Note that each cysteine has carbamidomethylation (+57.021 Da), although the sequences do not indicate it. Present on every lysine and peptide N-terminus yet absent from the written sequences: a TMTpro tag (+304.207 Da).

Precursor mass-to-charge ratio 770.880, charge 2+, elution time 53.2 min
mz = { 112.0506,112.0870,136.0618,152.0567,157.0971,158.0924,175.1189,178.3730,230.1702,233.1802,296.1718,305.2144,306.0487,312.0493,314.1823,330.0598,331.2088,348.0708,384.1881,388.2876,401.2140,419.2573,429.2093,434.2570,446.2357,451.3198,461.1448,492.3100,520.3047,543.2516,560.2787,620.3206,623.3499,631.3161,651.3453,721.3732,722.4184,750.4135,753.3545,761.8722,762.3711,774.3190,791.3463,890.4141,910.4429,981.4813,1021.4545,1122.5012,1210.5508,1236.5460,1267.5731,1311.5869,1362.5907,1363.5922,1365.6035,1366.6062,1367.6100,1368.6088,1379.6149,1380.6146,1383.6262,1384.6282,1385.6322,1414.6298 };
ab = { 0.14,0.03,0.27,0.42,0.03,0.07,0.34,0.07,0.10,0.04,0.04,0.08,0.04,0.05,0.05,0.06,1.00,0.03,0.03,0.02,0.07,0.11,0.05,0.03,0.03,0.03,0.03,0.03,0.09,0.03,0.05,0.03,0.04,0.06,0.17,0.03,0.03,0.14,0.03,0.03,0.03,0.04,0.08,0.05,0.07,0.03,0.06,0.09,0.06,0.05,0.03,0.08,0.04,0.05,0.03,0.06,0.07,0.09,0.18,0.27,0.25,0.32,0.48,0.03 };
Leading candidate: NTMVCAGGDGVR
Reliability: 99%
Not ruled out: none
PTMs: only the fixed ones
Theoretical neutral mass: 1539.7458 Da
Matched intensity: 46%
Bond coverage: 10 of 11
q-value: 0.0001
Organism: Mus musculus
Observed mass: 1539.745 Da
Peak labels:
| m/z | ion |
|---|---|
| 331.2088 | y3 |
| 175.1189 | y1 |
| 651.3453 | b3 |
| 750.4135 | b4 |
| 419.2573 | b1 |
| 1122.5012 | y11 |
| 520.3047 | b2 |
| 305.2144 | cleaved tag |
| 791.3463 | y8 |
| 158.0924 | y1-NH3 |
| 910.4429 | b5 |
| 1210.5508 | b9 |
| 631.3161 | y7 |
| 1021.4545 | y10 |
| 890.4141 | y9 |
| 429.2093 | y4-NH3 |
| 560.2787 | y6 |
| 314.1823 | y3-NH3 |
| 774.3190 | y8-NH3 |
| 623.3499 | a3 |
| 981.4813 | b6 |
| 492.3100 | a2 |
| 762.3711 | prec-NH3²⁺ |
| 722.4184 | a4 |
| 543.2516 | y6-NH3 |
| 761.8722 | prec-H2O²⁺ |
| 112.0870 | immonium R-NH3 |
| 157.0971 | GV internal |
| 1267.5731 | b10 |
| 446.2357 | y4 |

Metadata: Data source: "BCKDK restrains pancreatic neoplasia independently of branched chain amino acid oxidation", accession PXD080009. The analysed material came from Mus musculus. Sample details: material: pancreas tissue; extract: phosphopeptide enrichment (Fe-NTA). Protein digestion was performed with trypsin. Fragmentation by HCD; spectra measured on Orbitrap Fusion Lumos.